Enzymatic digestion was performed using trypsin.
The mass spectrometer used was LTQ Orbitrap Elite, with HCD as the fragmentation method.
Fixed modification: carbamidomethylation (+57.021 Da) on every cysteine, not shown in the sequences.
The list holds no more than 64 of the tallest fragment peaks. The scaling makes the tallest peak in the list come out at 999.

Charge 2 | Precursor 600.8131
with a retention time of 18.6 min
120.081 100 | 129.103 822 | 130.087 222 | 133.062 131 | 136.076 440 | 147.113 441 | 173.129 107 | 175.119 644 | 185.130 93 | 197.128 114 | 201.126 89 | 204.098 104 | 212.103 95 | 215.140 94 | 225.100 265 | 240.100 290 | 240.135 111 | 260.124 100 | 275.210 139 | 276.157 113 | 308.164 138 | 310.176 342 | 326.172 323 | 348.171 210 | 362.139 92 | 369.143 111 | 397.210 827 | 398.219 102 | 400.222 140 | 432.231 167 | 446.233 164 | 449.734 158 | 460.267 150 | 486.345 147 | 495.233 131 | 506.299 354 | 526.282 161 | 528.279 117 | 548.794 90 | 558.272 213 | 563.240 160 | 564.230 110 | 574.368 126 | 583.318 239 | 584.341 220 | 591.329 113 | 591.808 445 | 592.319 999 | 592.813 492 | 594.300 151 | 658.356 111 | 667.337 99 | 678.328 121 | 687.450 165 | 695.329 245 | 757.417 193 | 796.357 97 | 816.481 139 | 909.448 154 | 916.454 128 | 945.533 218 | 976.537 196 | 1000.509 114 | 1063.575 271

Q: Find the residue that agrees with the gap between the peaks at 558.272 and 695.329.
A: A gap of 137.057 fits histidine (H), residue mass 137.059.

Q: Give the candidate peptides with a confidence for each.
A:
1. HSYGLHPVYK, 99%

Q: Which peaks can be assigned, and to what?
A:
m/z 129.103: y1-H2O
m/z 591.808: precursor-H2O++
m/z 147.113: y1
m/z 136.076: imm(Y)
m/z 506.299: y4
m/z 310.176: y2
m/z 1063.575: y9
m/z 225.100: b2
m/z 695.329: b6
m/z 130.087: y1-NH3
m/z 558.272: b5
m/z 348.171: b6++
m/z 976.537: y8
m/z 446.233: b8++
m/z 667.337: a6

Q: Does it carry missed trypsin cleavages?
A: Count: 0.